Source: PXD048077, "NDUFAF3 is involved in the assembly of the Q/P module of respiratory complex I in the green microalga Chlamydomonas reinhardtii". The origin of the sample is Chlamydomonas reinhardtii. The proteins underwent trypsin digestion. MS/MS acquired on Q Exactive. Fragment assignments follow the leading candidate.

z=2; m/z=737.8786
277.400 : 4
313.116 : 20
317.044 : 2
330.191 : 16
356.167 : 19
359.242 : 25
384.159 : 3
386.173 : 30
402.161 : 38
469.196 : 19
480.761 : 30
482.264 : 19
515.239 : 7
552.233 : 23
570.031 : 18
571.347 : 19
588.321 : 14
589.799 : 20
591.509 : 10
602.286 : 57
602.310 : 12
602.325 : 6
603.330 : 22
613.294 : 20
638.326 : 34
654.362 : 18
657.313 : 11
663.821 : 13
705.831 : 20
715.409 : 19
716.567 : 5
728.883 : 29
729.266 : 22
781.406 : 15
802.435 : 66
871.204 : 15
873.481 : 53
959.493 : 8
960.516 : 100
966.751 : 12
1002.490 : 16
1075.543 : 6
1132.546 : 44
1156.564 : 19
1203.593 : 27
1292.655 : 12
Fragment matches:
359.24  y3 +IAR
602.33  y5 +QD
715.41  y6 +L
802.44  y7 +S
873.48  y8 +A
960.52  y9 +S
480.76  y9 2+
1075.54  y10 +D
1132.55  y11 +G
1203.59  y12 +A
602.31  y12 2+
515.24  b6
602.29  b7 +S
728.88  precursor-H2O 2+
Suggested sequence: LSAAGDSASLQDIAR
Certainty: 0.99
Calculated monoisotopic mass: 1473.7423 Da
Mass error: +0.2 ppm
Intensity explained: 47%
Bond coverage: 9 of 14
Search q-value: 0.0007
Precursor neutral mass: 1473.743 Da
Cleavage: one end was not made by the enzyme
Stretches of unproven order: L1-A3, Q11-D12, I13-R15